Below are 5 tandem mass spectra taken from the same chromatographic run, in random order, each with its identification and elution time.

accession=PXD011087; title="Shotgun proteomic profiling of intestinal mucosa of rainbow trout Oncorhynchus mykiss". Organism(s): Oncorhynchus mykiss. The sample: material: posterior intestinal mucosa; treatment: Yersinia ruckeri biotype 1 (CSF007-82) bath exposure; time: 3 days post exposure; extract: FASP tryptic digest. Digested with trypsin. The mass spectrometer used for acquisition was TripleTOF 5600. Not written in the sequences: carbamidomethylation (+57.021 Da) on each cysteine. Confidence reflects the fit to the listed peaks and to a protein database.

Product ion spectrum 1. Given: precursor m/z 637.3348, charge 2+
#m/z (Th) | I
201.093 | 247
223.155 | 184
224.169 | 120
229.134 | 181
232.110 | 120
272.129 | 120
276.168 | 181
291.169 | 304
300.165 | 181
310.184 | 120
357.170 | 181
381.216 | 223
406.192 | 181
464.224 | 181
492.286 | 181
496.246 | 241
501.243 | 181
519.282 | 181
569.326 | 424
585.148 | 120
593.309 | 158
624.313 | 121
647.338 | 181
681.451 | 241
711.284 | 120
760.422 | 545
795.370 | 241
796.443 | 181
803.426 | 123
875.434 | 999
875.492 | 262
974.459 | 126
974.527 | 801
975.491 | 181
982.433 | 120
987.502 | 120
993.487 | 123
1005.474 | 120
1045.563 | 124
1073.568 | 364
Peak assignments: 291.169 (y3+); 381.216 (b4-H2O+); 406.192 (y4+); 496.246 (b5-H2O+); 519.282 (y5+); 647.338 (y6+); 760.422 (y7+); 875.434 (y8+); 974.527 (y9+); 1073.568 (y10+)
Peptide: EAVVDLQIDGSK, probability 0.99
Eluted at 46.7 min

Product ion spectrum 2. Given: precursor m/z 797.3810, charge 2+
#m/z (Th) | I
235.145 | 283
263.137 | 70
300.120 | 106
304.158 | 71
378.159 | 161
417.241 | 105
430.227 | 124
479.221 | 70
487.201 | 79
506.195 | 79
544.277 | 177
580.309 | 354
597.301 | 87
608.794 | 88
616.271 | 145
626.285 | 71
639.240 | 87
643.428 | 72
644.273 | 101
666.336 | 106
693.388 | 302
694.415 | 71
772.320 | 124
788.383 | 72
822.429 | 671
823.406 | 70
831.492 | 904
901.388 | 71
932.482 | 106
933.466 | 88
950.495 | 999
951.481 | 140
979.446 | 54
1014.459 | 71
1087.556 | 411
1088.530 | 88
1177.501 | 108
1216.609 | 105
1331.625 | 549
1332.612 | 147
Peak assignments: 235.145 (a2+); 263.137 (b2+); 304.158 (y2+); 378.159 (b3+); 417.241 (y3+); 544.277 (y8++); 580.309 (y4+); 608.794 (y9++); 616.271 (a5+); 644.273 (b5+); 693.388 (y5+); 772.320 (b6+); 788.383 (prec-H2O++); 822.429 (y6+); 932.482 (y7-H2O+); 933.466 (y7-NH3+); 950.495 (y7+); 1014.459 (b8+); 1087.556 (y8+); 1177.501 (b9+); 1216.609 (y9+); 1331.625 (y10+)
Peptide: YVDEHQELYIER, probability 0.99
Eluted at 40.7 min

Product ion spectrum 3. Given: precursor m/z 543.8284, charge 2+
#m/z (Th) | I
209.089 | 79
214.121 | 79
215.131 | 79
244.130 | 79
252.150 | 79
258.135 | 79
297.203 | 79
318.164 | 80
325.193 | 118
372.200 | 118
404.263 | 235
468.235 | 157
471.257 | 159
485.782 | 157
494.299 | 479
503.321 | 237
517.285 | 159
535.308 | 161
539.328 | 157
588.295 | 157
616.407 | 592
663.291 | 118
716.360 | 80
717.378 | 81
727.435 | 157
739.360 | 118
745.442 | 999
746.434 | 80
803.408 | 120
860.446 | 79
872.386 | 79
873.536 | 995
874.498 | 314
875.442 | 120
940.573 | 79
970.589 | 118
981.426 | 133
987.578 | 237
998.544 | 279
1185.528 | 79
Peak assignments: 214.121 (b2+); 244.130 (int VSG); 325.193 (b3-NH3+); 471.257 (b4+); 485.782 (y9-NH3++); 494.299 (y9++); 503.321 (y5+); 535.308 (prec-NH3++); 616.407 (y6+); 727.435 (y7-H2O+); 745.442 (y7+); 873.536 (y8+); 987.578 (y9+)
Peptide: VNKEIVSGLK, probability 0.99
Eluted at 29.7 min

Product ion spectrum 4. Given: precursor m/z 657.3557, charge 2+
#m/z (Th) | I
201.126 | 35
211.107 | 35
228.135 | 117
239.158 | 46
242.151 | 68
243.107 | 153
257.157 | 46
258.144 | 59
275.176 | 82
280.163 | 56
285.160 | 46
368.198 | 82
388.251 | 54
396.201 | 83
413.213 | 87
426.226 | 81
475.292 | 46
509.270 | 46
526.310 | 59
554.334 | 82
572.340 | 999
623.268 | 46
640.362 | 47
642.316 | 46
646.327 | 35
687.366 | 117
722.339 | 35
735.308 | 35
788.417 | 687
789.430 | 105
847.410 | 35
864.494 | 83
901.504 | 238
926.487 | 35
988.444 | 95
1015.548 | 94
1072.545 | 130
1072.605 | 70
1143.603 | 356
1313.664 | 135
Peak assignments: 228.135 (int NI); 242.151 (b3+); 243.107 (int AGN); 258.144 (y2-NH3+); 275.176 (y2+); 388.251 (y3+); 413.213 (b5+); 475.292 (y4+); 509.270 (b6-NH3+); 554.334 (y5-H2O+); 572.340 (y5+); 687.366 (y6+); 788.417 (y7+); 901.504 (y8+); 1015.548 (y9+); 1072.545 (y10+); 1143.603 (y11+)
Peptide: AVAGNITDPSLQK, probability 0.99
Eluted at 36.2 min

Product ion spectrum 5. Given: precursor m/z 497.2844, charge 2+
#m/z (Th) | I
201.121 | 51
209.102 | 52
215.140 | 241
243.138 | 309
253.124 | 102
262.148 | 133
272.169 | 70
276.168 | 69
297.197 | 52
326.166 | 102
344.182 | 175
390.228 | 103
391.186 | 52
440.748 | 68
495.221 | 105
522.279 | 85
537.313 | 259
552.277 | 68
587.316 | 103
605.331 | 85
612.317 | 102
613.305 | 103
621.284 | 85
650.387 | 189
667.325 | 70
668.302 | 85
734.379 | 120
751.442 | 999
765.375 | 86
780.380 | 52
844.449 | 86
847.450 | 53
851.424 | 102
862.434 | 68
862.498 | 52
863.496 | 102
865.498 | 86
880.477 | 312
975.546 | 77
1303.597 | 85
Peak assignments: 215.140 (a2+); 243.138 (b2+); 276.168 (int FK); 326.166 (b3-H2O+); 344.182 (b3+); 390.228 (y3+); 440.748 (y7++); 537.313 (y4+); 650.387 (y5+); 751.442 (y6+); 847.450 (b7+); 880.477 (y7+)
Peptide: IETLFKDK, probability 0.99
Eluted at 35.6 min